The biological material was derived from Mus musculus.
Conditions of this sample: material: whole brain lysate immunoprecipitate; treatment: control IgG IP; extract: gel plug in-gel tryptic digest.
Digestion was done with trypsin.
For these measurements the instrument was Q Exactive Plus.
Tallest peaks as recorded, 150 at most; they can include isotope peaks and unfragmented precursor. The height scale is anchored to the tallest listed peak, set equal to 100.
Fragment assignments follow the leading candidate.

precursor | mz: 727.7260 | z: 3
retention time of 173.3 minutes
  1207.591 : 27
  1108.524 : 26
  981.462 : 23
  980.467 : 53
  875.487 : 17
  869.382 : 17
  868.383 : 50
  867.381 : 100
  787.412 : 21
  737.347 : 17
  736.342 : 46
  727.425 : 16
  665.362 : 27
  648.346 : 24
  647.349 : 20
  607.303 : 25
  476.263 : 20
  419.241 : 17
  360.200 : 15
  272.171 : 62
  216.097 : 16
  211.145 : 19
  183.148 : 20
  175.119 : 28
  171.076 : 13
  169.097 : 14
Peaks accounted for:
175.12,y1 +R
272.17,y2 +P
419.24,y3 +F
476.26,y4 +G
607.30,y5 +M
736.34,y6 +E
867.38,y7 +M
980.47,y8 +L
1108.52,y9 +Q
1207.59,y10 +V
216.10,b2 +QS
665.36,b7
875.49,b9 +PI
647.35,b7-H2O
169.10,int PA
183.15,int LP-CO
211.15,int LP
737.35,y6 13C
868.38,y7 13C
869.38,y7 13C2
981.46,y8 13C
Candidate peptides:
* QSPAPALPIVVQLMEMGFPR (confident, 99%)
Modified residues: none
Elemental formula: C99H161N25O26S2
Theoretical neutral mass: 2180.1486 Da
Error: +3.5 ppm
Explained intensity: 88%
Bond coverage: 13 of 19
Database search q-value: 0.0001
Measured neutral mass: 2180.156 Da
Stretches of unproven order: Q1-S2, P3-L7, P8-I9